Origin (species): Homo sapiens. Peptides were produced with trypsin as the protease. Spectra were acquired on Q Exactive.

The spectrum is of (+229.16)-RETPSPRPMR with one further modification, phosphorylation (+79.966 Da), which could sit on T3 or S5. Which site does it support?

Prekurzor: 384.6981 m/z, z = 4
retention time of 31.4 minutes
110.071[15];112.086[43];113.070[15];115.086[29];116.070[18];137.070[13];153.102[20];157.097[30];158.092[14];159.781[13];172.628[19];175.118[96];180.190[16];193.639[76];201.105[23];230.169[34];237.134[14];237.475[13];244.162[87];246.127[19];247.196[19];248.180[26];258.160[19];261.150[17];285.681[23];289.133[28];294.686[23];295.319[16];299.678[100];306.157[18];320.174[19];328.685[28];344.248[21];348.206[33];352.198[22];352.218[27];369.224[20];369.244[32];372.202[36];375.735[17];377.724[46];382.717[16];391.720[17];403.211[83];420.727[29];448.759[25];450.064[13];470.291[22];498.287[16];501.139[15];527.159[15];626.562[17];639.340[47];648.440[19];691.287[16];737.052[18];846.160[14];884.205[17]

The site is T3, that is, (+229.16)-RET(+79.97)PSPRPMR. Ion evidence (y(6)++ at 372.202 and y(7)++ at 420.727) fits T3, not S5.

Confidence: very strong
Assignments:
m/z 112.09: immonium R-NH3
m/z 158.09: y(1)-NH3
m/z 175.12: y(1)
m/z 193.64: b(1)++
m/z 230.17: whole tag
m/z 258.16: b(2)++
m/z 289.13: y(2)-NH3
m/z 299.68: b(3)-H3PO4++
m/z 306.16: y(2)
m/z 320.17: y(5)-NH3++
m/z 328.69: y(5)++
m/z 348.21: b(4)-H3PO4++
m/z 372.20: y(6)++
m/z 391.72: b(5)-H3PO4++
m/z 403.21: y(3)
m/z 420.73: y(7)++
m/z 498.29: b(2)-NH3
m/z 639.34: y(5)-NH3